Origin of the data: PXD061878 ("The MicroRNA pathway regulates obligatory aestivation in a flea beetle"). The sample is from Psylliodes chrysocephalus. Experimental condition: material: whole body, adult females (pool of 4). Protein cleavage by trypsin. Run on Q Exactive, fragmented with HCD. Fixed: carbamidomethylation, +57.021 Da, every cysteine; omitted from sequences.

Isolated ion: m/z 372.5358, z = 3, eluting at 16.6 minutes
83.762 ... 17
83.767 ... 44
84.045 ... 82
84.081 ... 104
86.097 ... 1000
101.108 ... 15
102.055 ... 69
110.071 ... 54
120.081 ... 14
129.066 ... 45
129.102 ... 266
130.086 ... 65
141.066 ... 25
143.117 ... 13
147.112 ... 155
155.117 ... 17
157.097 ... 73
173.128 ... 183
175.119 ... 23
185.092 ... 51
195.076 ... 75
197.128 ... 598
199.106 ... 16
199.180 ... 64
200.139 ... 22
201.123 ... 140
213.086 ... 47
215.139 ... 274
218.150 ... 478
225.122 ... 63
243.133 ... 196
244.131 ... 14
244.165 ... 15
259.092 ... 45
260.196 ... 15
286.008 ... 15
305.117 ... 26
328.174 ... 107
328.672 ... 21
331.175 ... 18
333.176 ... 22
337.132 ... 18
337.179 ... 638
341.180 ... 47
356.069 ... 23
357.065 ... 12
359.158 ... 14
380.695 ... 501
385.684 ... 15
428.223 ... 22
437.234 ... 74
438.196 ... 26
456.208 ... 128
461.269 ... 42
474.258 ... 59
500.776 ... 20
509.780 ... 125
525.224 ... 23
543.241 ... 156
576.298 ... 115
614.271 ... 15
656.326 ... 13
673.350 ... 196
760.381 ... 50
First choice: ELLSPDKDAK
Confidence in the match: 99%
Modified residues: none
Calculated monoisotopic mass: 1114.5870 Da
Precursor mass error: -1.3 ppm
Bond coverage: 8 of 9
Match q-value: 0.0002
Protein: Aconitate hydratase, mitochondrial (PSYICH_LOCUS15597, A0A9P0GMS2)
Species: Psylliodes chrysocephalus
Stretches of unproven order: E1-L2
Peak annotations:
84.045 → immonium E-H2O
84.081 → immonium K-NH3
86.097 → immonium L/I
101.108 → immonium K
102.055 → a1
129.102 → y1-H2O
130.086 → y1-NH3
147.112 → y1
157.097 → int SP-CO
185.092 → int SP
200.139 → y2-H2O
201.123 → y2-NH3
213.086 → int PD
215.139 → a2
218.150 → y2
225.122 → b2-H2O
243.133 → b2
328.174 → y6-H2O²⁺
333.176 → y3
337.179 → y6²⁺
341.180 → int PDK
359.158 → int DKD
380.695 → y7²⁺
437.234 → y8²⁺
456.208 → int PDKD
461.269 → y4
576.298 → y5
656.326 → y6-NH3
673.350 → y6
760.381 → y7